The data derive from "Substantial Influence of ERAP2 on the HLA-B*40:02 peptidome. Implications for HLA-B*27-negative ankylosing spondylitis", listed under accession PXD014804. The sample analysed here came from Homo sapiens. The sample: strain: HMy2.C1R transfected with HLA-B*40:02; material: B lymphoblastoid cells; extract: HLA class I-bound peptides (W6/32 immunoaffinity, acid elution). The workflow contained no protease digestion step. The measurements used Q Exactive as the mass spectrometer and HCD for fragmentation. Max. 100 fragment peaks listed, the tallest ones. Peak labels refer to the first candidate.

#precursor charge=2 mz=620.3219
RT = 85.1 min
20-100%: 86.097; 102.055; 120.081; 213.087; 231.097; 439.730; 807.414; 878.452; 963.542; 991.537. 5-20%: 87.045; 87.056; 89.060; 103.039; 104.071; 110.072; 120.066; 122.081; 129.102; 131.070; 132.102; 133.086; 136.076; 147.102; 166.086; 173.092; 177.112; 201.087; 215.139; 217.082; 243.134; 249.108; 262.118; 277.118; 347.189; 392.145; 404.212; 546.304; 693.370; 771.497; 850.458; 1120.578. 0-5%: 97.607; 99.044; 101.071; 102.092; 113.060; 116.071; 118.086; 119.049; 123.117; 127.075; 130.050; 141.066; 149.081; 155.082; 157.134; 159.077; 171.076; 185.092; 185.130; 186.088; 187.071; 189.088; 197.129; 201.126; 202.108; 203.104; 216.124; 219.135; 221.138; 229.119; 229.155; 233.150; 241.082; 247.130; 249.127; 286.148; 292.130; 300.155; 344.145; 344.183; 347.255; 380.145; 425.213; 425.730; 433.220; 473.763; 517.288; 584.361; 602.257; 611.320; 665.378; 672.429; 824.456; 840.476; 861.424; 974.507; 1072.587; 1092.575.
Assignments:
  120.066 y1 +T
  249.108 y2 +E
  286.148 b2 +RE
  433.220 b3 +F
  546.304 b4 +L
  693.370 b5 +F
  347.189 b5++
  807.414 b6 +N
  404.212 b6++
  878.452 b7 +A
  439.730 b7++
  991.537 b8 +I
  1120.578 b9 +E
  102.055 y1-H2O
  231.097 y2-H2O
  344.183 y3-H2O
  861.424 b7-NH3
  974.507 b8-NH3
  665.378 a5
  850.458 a7
  963.542 a8
  611.320 p-H2O++
  157.134 int. AI-CO
  185.130 int. AI
  186.088 int. NA
  215.139 int. IE-CO
  243.134 int. IE
  262.118 int. FN
  277.118 int. EF
  86.097 imm. L/I
  87.056 imm. N
  120.081 imm. F
Likeliest peptide: REFLFNAIET, 99%
Modified residues: none
Elemental formula: C57H86N14O17
Calculated mass: 1238.6295 Da
Precursor mass error: -0.2 ppm
Cleavages seen: 8 of 9
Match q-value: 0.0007